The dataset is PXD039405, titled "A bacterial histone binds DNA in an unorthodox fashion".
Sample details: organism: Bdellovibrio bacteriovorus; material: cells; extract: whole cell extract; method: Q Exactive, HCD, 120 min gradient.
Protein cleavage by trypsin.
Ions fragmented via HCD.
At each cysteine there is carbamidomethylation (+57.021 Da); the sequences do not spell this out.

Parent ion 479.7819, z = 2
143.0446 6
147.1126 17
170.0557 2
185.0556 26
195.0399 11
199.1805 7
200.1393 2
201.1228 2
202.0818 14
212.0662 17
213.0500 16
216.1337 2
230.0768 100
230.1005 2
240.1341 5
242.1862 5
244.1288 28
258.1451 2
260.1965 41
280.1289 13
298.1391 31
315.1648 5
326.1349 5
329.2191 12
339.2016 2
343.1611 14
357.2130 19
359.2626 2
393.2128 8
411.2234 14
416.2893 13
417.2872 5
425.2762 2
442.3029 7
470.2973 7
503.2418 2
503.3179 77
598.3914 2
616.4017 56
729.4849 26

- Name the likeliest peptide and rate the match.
  DNLLSGVLK
Confidence: almost certain, 99%

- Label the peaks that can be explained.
  - 147.11: y1
- 201.12: LS internal
- 202.08: a2
- 212.07: b2-H2O
- 213.05: b2-NH3
- 230.08: b2
- 240.13: LSG-H2O internal
- 242.19: y2-H2O
- 244.13: SGV internal
- 258.15: LSG internal
- 260.20: y2
- 315.16: a3
- 326.13: b3-NH3
- 343.16: b3
- 357.21: LSGV internal
- 359.26: y3
- 416.29: y4
- 503.32: y5
- 598.39: y6-H2O
- 616.40: y6
- 729.48: y7

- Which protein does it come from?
  Aminoglycoside phosphotransferase domain-containing protein (B9G79_17525, A0A1Z3NCQ3, Bdellovibrio bacteriovorus), residues 156 to 164; number of other genes with the same peptide: 1.

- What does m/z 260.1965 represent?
  The ion y2 gives the peak at m/z 260.1965; it corresponds to the last 2 residues (LK), charge 1+.

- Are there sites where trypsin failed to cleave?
  The peptide contains none.